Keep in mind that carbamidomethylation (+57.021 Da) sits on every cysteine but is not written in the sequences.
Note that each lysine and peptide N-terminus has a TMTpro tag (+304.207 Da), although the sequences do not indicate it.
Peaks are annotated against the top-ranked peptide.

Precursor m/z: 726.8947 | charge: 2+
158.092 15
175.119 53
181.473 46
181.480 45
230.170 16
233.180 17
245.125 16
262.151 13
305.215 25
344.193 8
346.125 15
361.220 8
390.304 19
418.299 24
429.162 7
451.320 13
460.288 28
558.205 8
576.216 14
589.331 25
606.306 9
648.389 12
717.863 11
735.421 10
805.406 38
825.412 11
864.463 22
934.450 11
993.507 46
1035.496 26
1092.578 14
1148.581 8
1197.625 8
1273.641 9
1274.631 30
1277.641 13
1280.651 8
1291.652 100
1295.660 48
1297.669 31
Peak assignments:
175.119	y1 +R
262.151	y2 +S
361.220	y3 +V
460.288	y4 +V
589.331	y5 +E
805.406	y7 +SE
934.450	y8 +E
1035.496	y9 +T
418.299	b1 +I
648.389	b3 +TE
735.421	b4 +S
864.463	b5 +E
993.507	b6 +E
1092.578	b7 +V
158.092	y1-NH3
245.125	y2-NH3
344.193	y3-NH3
390.304	a1
346.125	int ESE
305.215	cleaved tag
Rank 1: ITESEEVVSR
Reliability: firm, 99%
Alternative assignments: none found
Mods: only the fixed ones
Theoretical neutral mass: 1451.7792 Da
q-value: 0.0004

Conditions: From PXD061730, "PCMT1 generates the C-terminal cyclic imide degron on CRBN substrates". The study covers Homo sapiens and Mus musculus. Recorded for this sample: run type: fraction series; material: hippocampus; tmt channels: wild type and Crbn knockout mice (4 each); fraction: 7. Peptides were produced with trypsin as the protease. Instrument: Orbitrap Eclipse, HCD.